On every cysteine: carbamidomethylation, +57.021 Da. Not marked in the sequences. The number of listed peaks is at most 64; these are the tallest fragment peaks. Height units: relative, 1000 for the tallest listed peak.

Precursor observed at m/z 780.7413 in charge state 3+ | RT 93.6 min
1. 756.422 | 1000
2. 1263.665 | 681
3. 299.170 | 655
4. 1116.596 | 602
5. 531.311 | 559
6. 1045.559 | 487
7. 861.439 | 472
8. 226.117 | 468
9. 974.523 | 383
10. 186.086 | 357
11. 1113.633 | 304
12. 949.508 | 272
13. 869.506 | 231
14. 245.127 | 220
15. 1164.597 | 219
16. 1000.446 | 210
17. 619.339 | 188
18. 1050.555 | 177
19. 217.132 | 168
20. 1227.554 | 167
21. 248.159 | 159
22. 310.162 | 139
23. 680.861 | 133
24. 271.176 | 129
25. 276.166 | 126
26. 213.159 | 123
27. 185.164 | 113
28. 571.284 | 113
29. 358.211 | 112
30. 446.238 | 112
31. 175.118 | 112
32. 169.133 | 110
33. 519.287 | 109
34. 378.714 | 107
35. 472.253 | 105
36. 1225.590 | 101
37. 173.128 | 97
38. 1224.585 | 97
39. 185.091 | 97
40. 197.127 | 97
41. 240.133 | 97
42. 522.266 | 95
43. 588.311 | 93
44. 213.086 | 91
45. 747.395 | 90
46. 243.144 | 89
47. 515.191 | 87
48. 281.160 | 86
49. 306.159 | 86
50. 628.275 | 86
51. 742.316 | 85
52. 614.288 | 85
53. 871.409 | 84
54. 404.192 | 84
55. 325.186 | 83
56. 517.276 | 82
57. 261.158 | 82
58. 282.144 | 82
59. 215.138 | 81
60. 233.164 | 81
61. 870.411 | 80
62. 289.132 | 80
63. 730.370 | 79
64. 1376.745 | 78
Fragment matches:
ion	m/z
y5	531.311
y7	756.422
y7++	378.714
y8	869.506
y10	1113.633
b8	871.409
b9	1000.446
b11++	614.288
b3-H2O	226.117
internal INP	325.186
internal PFL	358.211
internal INPF	472.253
internal PQCE	515.191
internal PQCEI	628.275
internal PQCEIN	742.316
Interpretation: GSVNKPQCEINPFLPQPSSLK [high, 90%]
Mass error: +3.3 ppm
Matched intensity: 30%
Bond coverage: 6 of 20
Source protein: TAP binding protein (tapasin), tandem duplicate 1 (tapbp.1, A0A671TGC6)
Protein positions: 100-120
Species: Sparus aurata
Stretches of unproven order: G1-C8, I10-N11, P12-F13, P15-Q16, P17-K21

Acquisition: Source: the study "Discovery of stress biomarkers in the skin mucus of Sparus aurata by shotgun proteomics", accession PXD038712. Species sampled: Sparus aurata. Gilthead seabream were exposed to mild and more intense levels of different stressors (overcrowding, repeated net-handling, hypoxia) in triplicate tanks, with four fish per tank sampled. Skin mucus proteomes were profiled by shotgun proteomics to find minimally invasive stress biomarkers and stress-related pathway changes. Sample details: material: skin mucus; treatment: hypoxia. Protease for the digest: trypsin. The instrument was Q Exactive.